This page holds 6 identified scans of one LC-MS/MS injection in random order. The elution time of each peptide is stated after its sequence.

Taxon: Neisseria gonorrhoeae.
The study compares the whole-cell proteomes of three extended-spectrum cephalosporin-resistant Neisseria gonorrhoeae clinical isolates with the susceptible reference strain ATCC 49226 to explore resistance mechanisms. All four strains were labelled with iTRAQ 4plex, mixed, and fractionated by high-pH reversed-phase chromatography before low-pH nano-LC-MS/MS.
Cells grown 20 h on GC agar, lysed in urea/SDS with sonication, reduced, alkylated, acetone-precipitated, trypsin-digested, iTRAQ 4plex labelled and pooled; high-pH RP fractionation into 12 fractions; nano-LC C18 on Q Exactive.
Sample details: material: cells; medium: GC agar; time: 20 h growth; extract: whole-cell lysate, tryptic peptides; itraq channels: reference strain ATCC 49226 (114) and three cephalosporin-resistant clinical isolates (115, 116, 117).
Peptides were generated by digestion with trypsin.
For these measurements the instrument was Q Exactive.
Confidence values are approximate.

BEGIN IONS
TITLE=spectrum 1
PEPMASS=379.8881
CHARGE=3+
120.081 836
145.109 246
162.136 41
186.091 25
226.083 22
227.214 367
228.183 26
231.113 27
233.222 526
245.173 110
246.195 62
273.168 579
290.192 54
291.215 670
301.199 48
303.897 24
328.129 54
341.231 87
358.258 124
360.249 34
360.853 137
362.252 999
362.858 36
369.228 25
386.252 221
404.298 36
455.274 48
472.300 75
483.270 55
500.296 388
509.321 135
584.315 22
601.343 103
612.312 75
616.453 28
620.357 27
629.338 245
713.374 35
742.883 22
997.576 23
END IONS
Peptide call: (+144.10)-QINEFAK(+144.10)
Assignment confidence: 0.99
Annotation: y1 +K(+144.10) (291.215), y2 +A (362.252), y3 +F (509.321), b1 +(+144.10)-Q (273.168), b2 +I (386.252), b3 +N (500.296), b4 +E (629.338), y4-H2O (620.357), b2-NH3 (369.228), b3-NH3 (483.270), b4-NH3 (612.312), a1 (245.173), a2 (358.258), a3 (472.300), a4 (601.343), imm F (120.081), whole tag (145.109)
Retention time: 36.0 min

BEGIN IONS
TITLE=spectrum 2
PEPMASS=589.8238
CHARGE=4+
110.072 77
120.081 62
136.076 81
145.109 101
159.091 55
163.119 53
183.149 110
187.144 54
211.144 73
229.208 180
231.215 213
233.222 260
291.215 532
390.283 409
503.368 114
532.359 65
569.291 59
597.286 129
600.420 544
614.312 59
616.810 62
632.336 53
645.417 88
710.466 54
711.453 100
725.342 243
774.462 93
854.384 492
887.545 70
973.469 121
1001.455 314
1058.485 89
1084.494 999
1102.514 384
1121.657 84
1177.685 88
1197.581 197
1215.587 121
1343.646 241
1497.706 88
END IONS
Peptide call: (+144.10)-NNSHQEFTLQATLQPIVK(+144.10)
Assignment confidence: 0.90
Annotation: y1 +K(+144.10) (291.215), y2 +V (390.283), y3 +I (503.368), y4 +P (600.420), b4 (597.286), b5 +Q (725.342), b6 +E (854.384), b7 +F (1001.455), b9 +TL (1215.587), b10 +Q (1343.646), y5-NH3 (711.453), b8-H2O (1084.494), b9-H2O (1197.581), a4 (569.291), internal PI-CO (183.149), internal PI (211.144), imm H (110.072), imm F (120.081), whole tag (145.109)
Another precursor seems to contribute: (+144.10)-LK(+144.10)DELYAILQK(+144.10)/3 at m/z 589.36, with y3 (532.359), b3 (645.417), b4 (774.462), b5 (887.545)
Retention time: 72.8 min

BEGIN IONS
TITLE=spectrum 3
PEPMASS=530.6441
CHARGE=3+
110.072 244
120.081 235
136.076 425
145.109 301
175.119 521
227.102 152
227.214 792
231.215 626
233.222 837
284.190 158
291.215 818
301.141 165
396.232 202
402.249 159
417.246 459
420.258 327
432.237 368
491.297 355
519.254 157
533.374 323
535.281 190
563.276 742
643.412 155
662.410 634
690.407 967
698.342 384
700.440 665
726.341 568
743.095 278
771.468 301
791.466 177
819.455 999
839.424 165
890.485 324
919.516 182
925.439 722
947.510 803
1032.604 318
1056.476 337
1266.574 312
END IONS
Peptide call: (+144.10)-RLFEEAGLLLER
Assignment confidence: 0.99
Annotation: y1 +R (175.119), y3 +LE (417.246), y5 +LL (643.412), y6 +G (700.440), y7 +A (771.468), b4 (690.407), b5 +E (819.455), b6 +A (890.485), b7 +G (947.510), a3 (533.374), a4 (662.410), a7 (919.516), imm F (120.081), whole tag (145.109)
Retention time: 85.1 min

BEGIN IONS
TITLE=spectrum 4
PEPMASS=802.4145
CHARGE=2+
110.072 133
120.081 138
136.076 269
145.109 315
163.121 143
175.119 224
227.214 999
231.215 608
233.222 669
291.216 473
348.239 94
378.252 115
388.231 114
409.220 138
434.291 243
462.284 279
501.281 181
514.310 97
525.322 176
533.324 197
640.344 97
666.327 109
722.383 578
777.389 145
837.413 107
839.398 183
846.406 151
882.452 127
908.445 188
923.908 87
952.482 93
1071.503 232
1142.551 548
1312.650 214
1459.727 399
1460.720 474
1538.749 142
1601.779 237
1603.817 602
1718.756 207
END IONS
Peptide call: (+144.10)-FGIAYADALEAYR
Assignment confidence: 0.99
Annotation: y1 +R (175.119), y3 +AY (409.220), y6 +ALE (722.383), y7 +D (837.413), y8 +A (908.445), y9 +Y (1071.503), y10 +A (1142.551), y12 +GI (1312.650), b3 +(+144.10)-FGI (462.284), b4 +A (533.324), b7 +YAD (882.452), a3 (434.291), precursor (1603.817), imm F (120.081), imm Y (136.076), whole tag (145.109)
Retention time: 84.0 min

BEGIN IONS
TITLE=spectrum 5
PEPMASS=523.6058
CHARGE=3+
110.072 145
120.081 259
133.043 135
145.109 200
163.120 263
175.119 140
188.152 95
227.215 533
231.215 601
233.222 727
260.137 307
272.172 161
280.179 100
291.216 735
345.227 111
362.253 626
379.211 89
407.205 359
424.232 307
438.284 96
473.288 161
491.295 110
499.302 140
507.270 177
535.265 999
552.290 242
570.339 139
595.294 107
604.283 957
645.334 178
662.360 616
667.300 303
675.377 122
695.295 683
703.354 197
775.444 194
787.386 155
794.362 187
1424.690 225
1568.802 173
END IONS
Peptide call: (+144.10)-DFQC(+57.02)VIGNEAK(+144.10)
Assignment confidence: 0.99
Annotation: y1 +K(+144.10) (291.216), y2 +A (362.253), y3 +E (491.295), y5 +GN (662.360), y6 +I (775.444), b1 +(+144.10)-D (260.137), b2 +F (407.205), b3 +Q (535.265), b4 +C(+57.02) (695.295), b5 +V (794.362), y2-NH3 (345.227), y3-H2O (473.288), y5-NH3 (645.334), a2 (379.211), a3 (507.270), a4 (667.300), precursor (1568.802), imm F (120.081), imm C(cam) (133.043), whole tag (145.109)
Retention time: 50.8 min

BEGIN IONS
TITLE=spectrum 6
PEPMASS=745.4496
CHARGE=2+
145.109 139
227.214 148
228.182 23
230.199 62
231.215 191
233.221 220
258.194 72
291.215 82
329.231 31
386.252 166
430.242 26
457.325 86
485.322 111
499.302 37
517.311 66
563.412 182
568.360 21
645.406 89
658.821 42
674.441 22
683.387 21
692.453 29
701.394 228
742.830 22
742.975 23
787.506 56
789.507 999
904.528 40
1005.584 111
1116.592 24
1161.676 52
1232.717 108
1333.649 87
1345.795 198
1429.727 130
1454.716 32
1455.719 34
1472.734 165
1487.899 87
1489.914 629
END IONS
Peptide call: (+144.10)-LAGVTDPEK(+144.10)K(+144.10)
Assignment confidence: 0.99
Annotation: y1 +K(+144.10) (291.215), y2 +K(+144.10) (563.412), y3 +E (692.453), y4 +P (789.507), y5 +D (904.528), y6 +T (1005.584), y8 +GV (1161.676), y9 +A (1232.717), b1 +(+144.10)-L (258.194), b2 +A (329.231), b3 +G (386.252), b4 +V (485.322), b6 +TD (701.394), y3-H2O (674.441), b5-H2O (568.360), b6-H2O (683.387), a1 (230.199), a4 (457.325), internal PEK(+144.10) (499.302), whole tag (145.109)
Retention time: 31.2 min